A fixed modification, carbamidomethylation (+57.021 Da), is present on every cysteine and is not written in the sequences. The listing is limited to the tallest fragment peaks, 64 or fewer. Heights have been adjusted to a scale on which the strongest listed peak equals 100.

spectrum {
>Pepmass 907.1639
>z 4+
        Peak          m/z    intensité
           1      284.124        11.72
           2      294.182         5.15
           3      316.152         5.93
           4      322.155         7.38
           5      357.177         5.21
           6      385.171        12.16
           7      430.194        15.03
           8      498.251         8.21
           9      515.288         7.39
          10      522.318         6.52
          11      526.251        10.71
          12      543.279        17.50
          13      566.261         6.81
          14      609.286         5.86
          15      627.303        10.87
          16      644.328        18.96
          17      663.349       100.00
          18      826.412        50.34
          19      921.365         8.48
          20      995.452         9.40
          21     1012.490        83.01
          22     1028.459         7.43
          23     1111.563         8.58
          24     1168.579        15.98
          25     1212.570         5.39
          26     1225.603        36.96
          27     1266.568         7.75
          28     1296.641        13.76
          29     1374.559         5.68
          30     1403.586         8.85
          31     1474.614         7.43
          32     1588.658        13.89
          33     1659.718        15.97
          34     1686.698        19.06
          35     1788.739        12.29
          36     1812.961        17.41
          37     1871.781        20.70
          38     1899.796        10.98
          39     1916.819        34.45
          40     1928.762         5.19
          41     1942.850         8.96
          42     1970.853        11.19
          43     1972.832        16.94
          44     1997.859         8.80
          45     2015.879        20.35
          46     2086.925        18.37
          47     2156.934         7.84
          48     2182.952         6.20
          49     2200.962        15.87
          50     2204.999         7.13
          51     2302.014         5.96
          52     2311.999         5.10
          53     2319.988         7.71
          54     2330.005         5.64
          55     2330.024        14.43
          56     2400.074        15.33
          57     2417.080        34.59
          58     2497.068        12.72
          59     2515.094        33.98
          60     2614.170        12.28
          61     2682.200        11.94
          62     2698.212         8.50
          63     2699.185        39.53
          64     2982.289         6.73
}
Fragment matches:
- 284.124: internal PAD
- 294.182: y2
- 316.152: b3
- 357.177: internal ENI
- 385.171: internal TPAD
- 430.194: b4
- 526.251: b5-NH3
- 543.279: b5
- 566.261: internal PADPAN
- 627.303: b6-NH3
- 644.328: b6
- 663.349: y6
- 826.412: y7
- 995.452: y8-NH3
- 1012.490: y8
- 1111.563: y9
- 1168.579: y10
- 1225.603: y11
- 1296.641: y12
- 1659.718: b16
- 1788.739: b17
- 1899.796: b18-NH3
- 1916.819: b18
- 1997.859: b19-H2O
- 2015.879: b19
- 2086.925: b20
- 2182.952: b21-H2O
- 2200.962: b21
- 2302.014: y21-H2O
- 2311.999: b22-H2O
- 2330.005: b22
- 2400.074: y22-NH3
- 2417.080: y22
- 2497.068: b25-H2O
- 2515.094: b25
- 2614.170: b26
- 2682.200: y25-NH3
- 2699.185: y25
- 2982.289: y28
First choice: SVENITPADPANPDSIEQVANEAGGVWYPNSAFK with a calcium ion in place of two protons (+37.947 Da) (unlocalised)
Est. probability: 0.90
Species: Sordaria macrospora | Neutral mass: 3624.626 Da

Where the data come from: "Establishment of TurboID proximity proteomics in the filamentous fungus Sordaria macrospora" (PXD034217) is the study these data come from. Organism of origin: Sordaria macrospora. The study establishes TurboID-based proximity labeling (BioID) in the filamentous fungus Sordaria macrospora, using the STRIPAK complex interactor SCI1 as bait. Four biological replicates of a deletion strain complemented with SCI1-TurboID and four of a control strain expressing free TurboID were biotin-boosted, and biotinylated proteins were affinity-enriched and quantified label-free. Sample details: material: mycelium; medium: Sordaria Westergaard's medium with 50 nM biotin and 40 mg/L arginine; time: 4 days growth; treatment: biotin boost 10 µM, 30 min; extract: biotin affinity purification (Strep-Tactin). The digesting enzyme was trypsin. Measurements were performed with Q Exactive HF as the instrument. The peak lists were processed by MaxQuant, which moves fragments of known charge to their 1+ m/z.